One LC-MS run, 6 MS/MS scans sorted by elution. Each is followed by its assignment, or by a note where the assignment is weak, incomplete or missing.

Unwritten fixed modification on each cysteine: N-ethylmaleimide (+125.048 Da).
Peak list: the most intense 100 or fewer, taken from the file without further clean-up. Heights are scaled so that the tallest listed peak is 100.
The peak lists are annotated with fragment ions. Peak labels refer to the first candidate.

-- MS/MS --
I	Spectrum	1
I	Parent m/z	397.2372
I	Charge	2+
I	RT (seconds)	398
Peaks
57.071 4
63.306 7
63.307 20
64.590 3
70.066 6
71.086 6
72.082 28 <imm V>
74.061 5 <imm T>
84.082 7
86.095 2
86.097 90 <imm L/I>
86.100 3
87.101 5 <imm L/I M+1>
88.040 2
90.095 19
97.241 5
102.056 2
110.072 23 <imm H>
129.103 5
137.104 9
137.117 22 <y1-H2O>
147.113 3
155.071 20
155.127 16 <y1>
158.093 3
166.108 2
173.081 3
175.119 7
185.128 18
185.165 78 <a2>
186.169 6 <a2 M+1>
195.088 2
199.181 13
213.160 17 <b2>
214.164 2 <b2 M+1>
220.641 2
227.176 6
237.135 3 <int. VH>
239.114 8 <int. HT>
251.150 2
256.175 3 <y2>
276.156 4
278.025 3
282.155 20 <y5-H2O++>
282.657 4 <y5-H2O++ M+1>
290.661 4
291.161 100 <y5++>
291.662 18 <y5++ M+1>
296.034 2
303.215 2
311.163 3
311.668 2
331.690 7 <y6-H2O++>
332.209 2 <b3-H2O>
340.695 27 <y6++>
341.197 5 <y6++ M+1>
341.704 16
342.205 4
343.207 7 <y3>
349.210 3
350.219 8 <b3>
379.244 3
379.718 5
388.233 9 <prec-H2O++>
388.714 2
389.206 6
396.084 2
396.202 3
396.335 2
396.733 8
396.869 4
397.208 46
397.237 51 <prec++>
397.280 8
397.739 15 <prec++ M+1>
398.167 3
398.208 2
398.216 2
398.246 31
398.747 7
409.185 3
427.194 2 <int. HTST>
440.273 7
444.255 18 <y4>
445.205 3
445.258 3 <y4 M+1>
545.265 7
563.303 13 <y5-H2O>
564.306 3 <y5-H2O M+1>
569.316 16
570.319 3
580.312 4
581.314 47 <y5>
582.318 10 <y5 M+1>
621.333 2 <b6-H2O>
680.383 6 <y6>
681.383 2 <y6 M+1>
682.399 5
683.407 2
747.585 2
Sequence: LVHTSTK[+8.0142]
Assignment confidence: confident
Calculated monoisotopic mass: 792.4585 Da | Intensity explained: 63% | Cleavages seen: 6 of 6 | Source protein: Multifunctional fusion protein (P5CDh1, Q8T3P0)

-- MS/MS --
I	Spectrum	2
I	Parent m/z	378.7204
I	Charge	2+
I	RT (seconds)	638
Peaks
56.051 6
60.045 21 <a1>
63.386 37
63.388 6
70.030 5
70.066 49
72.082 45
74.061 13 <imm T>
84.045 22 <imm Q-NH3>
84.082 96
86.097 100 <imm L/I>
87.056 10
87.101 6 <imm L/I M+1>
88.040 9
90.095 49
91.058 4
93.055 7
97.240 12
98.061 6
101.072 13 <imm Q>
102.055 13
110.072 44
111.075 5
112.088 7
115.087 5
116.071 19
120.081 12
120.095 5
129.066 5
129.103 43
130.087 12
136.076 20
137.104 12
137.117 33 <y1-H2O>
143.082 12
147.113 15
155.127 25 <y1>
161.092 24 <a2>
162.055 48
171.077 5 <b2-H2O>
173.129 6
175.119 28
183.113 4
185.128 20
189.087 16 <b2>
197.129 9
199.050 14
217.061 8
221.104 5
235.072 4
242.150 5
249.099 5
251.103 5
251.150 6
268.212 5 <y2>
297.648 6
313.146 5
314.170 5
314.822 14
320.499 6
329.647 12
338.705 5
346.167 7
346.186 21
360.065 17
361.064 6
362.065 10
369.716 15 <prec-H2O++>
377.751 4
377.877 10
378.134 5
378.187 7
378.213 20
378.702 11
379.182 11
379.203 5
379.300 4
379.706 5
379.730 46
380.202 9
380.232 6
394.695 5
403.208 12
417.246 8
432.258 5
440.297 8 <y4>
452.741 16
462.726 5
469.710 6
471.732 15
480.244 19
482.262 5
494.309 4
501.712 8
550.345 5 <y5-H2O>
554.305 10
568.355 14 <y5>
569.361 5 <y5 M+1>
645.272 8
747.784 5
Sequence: STQTAIK[+8.0142]
Assignment confidence: possible

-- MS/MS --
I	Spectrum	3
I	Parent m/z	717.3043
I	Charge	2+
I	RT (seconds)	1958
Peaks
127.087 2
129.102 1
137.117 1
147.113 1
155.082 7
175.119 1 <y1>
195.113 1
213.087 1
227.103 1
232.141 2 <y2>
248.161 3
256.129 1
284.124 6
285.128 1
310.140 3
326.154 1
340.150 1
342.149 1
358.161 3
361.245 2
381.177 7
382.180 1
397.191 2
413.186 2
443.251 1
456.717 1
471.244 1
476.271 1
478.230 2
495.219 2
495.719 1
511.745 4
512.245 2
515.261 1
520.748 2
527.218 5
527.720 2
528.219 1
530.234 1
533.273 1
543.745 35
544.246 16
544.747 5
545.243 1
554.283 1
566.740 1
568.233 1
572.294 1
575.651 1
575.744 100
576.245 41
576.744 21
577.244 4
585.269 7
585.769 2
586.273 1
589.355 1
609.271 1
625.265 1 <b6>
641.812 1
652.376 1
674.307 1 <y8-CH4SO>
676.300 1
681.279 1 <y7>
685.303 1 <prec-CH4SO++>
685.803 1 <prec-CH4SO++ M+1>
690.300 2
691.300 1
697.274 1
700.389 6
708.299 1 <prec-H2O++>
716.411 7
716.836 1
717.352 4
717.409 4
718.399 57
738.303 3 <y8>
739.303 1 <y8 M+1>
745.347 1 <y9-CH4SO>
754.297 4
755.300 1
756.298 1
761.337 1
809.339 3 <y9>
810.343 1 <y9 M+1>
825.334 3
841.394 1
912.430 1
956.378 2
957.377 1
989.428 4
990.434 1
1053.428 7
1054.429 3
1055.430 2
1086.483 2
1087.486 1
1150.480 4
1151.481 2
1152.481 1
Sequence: [+42.0106]-AGEPPMAGGGM[+15.9949]GMGR
Assignment confidence: unlikely
Also possible: [+42.0106]-AGEPPMAGGGMGM[+15.9949]GR (unlikely)

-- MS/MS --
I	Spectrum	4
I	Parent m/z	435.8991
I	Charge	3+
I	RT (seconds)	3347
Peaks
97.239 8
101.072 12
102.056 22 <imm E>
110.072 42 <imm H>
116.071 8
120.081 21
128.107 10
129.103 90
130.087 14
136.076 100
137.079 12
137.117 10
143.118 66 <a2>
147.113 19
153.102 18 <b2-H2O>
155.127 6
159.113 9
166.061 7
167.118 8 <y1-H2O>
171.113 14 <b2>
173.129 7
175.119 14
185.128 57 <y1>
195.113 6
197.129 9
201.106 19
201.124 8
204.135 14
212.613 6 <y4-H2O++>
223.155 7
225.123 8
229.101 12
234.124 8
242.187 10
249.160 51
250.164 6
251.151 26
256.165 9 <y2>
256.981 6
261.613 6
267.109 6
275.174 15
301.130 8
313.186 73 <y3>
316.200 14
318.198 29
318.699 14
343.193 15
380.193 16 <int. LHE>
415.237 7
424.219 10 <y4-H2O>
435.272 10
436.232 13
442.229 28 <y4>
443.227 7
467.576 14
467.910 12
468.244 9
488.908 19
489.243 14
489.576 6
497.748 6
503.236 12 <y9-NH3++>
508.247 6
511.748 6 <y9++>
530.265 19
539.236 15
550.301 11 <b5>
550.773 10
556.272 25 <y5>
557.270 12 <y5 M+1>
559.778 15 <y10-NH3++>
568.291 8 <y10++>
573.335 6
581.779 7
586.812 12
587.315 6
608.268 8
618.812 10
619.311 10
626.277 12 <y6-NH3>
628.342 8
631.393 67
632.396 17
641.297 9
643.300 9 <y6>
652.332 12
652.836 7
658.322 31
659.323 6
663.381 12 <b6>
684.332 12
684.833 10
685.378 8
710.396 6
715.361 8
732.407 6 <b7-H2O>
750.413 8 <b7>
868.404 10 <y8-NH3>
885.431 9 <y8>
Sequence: GLLHELSNEGAR[+10.0083]
Assignment confidence: confident
Calculated monoisotopic mass: 1304.6712 Da | Intensity explained: 33% | Cleavages seen: 10 of 11 | Source protein: AT10158p (mri, Q0E8K5)

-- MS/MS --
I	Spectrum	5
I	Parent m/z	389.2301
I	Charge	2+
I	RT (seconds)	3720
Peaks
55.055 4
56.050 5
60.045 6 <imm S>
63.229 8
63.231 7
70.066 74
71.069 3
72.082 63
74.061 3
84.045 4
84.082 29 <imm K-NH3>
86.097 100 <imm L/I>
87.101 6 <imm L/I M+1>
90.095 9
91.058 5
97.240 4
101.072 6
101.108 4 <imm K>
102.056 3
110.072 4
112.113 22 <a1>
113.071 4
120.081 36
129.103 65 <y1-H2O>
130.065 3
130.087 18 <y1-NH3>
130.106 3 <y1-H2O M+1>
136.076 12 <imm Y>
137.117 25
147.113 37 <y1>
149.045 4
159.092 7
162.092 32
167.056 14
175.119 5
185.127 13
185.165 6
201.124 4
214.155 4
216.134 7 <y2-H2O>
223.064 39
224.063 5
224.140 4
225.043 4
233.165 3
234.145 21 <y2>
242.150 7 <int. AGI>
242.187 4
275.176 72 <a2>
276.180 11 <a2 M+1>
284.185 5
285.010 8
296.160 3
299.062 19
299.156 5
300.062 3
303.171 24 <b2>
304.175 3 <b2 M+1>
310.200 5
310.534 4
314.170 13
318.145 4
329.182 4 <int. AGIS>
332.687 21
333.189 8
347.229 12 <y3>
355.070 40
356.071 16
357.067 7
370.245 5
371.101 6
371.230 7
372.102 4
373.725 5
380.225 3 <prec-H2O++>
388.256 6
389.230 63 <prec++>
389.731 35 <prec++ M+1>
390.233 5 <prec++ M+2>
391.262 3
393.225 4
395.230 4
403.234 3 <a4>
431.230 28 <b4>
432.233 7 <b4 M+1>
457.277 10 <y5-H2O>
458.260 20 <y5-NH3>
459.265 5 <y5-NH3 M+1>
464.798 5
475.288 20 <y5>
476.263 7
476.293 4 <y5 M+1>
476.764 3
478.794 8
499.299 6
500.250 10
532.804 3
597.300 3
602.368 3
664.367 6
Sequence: [+26.0157]-LYAGISK
Assignment confidence: probable
Calculated monoisotopic mass: 776.4432 Da | Intensity explained: 50% | Cleavages seen: 4 of 6

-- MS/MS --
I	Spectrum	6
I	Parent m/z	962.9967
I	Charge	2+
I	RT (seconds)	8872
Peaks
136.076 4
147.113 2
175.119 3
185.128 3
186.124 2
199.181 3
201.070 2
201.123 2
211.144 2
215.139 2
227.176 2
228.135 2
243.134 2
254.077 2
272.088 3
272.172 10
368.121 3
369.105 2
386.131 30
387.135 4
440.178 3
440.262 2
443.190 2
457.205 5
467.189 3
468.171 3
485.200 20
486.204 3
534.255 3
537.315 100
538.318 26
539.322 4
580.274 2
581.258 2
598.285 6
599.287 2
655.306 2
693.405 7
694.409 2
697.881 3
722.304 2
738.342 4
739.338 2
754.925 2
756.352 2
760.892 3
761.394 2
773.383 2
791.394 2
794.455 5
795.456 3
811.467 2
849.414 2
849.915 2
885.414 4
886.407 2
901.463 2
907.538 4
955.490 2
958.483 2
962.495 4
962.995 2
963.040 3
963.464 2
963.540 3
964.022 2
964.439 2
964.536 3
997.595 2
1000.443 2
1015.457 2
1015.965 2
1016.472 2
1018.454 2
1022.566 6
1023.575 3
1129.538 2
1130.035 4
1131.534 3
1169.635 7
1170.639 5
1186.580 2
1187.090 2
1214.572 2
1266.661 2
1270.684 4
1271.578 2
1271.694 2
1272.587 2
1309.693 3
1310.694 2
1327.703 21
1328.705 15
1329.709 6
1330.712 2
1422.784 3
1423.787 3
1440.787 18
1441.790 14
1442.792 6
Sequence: none found

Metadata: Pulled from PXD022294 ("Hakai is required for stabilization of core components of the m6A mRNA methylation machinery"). The sample originates from Drosophila melanogaster. Sample conditions: strain: S2R+; material: cells; silac mix: Hakai knockdown (heavy) vs lacZ control knockdown (light), forward. Enzyme used for proteolysis: trypsin. The measurements used Q Exactive Plus as the mass spectrometer and HCD for fragmentation.